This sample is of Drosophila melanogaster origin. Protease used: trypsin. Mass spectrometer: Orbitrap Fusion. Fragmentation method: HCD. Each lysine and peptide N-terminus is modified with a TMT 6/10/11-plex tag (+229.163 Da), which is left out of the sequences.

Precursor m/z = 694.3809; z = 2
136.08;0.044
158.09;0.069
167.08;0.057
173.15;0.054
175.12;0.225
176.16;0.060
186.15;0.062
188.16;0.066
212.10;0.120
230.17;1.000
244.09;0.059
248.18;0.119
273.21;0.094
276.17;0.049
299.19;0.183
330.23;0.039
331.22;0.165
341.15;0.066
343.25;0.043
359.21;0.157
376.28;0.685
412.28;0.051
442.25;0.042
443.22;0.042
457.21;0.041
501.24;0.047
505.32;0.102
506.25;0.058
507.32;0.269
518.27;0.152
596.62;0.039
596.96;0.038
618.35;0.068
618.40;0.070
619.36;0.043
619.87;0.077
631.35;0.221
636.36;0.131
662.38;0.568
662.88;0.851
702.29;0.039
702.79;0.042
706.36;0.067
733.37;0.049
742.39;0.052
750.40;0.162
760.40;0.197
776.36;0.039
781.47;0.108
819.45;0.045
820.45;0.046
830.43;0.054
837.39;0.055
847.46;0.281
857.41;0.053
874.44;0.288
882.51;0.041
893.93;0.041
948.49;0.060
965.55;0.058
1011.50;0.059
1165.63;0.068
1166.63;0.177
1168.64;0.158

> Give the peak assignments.
230.17 is intact tag, 662.88 is precursor-CH4SO 2+ isotope, 376.28 is y1, 662.38 is precursor-CH4SO 2+, 331.22 is a1, 359.21 is b1, 781.47 is y4, 505.32 is y2, 618.40 is y3, 706.36 is b4-CH4SO, 948.49 is b6-CH4SO, 965.55 is y6-CH4SO, 506.25 is b2, 820.45 is b5-CH4SO isotope, 819.45 is b5-CH4SO, 136.08 is Y immonium, 442.25 is b2-CH4SO, 882.51 is y5

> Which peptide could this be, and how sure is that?
1. EM(+15.99)TYLEK [very strong]

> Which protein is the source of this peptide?
Probable cytochrome P450 6a20 (Cyp6a20, Q9V773), residues 353 to 359.

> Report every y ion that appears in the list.
y1, y2, y3, y4 and y5.

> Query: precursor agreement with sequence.
m/z (calc) = 694.3808; error = +0.1 ppm.

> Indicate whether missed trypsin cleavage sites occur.
There are none.